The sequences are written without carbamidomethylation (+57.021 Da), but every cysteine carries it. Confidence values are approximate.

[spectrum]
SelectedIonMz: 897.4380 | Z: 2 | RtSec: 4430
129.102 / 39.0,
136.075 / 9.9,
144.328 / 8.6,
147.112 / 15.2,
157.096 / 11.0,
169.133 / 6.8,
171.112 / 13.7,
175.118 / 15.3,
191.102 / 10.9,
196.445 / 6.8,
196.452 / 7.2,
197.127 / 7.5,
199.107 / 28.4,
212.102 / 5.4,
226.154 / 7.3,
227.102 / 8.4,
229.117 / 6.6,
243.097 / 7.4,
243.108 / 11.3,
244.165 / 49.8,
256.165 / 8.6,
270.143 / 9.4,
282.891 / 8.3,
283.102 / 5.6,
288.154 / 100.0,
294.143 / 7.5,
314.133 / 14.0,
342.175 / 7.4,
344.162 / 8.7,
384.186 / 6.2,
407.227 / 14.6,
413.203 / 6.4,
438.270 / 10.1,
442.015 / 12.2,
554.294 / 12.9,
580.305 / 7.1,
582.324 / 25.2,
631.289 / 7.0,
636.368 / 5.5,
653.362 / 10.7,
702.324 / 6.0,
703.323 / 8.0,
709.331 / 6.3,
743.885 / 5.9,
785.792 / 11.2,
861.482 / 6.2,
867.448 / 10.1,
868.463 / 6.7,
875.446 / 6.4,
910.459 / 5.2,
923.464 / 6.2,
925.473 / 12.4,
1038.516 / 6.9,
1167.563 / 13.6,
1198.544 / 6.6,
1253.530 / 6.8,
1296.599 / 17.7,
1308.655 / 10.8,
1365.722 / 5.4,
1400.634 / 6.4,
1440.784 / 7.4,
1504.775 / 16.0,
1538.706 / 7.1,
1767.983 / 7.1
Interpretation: GVVNQEEQQEVFYPK, confident
Modifications: none
Chemical formula: C80H120N20O27
Mass error: -1.0 ppm
Organism: Sparus aurata
Neutral mass: 1792.861 Da
Residues whose order the peaks leave open: G1-V2, N4-Q5, Q9-E10
Annotated peaks: 244.165 = y2, 129.102 = a2, 1296.599 = y10, 147.112 = y1, 407.227 = y3, 1167.563 = y9, 554.294 = y4, 157.096 = b2, 653.362 = y5, 136.075 = immonium Y, 256.165 = b3, 342.175 = int. VNQ, 226.154 = y2-H2O, 1538.706 = y12, 1038.516 = y8, 910.459 = y7

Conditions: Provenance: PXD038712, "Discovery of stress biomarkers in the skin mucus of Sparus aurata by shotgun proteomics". Sample source (organism): Sparus aurata. Experimental condition: material: skin mucus; treatment: repeated net-handling. Digestion protease: trypsin. Run on Q Exactive.